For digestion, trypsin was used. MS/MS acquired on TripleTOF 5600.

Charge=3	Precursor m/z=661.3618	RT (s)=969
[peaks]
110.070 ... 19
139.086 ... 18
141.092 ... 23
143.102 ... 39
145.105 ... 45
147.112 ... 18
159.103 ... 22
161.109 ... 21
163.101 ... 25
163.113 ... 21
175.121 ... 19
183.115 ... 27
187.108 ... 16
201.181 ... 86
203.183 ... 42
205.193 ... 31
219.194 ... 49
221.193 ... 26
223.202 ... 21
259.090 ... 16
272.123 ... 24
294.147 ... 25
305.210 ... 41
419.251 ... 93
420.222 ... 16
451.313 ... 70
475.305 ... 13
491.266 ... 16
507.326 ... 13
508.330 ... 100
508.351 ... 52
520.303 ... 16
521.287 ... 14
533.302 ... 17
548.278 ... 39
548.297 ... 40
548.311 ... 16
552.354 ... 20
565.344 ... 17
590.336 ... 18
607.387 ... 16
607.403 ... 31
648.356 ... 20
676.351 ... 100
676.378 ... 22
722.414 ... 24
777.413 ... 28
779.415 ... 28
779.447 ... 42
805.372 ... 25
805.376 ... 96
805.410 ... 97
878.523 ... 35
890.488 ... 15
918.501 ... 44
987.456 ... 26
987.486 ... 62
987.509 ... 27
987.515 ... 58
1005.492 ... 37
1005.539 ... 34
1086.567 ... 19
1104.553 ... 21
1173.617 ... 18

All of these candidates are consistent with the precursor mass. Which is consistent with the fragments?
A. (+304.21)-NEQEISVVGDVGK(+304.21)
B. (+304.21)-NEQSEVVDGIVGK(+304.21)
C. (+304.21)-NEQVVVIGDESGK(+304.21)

(A)
Tally of matched b and y ions: 10 for A, 6 for B and 6 for C.

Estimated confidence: very strong, 99%
Fragment assignments: b3 = 676.35, y2 = 508.33, b4 = 805.41, b1 = 419.25, y1 = 451.31, b5 = 918.50, y5 = 779.45, whole tag = 305.21, b2 = 548.30, b6 = 1005.49, y6 = 878.52, y3 = 607.40, b6-H2O = 987.51, internal VGD = 272.12, b7 = 1104.55, a3 = 648.36, b7-H2O = 1086.57, a2 = 520.30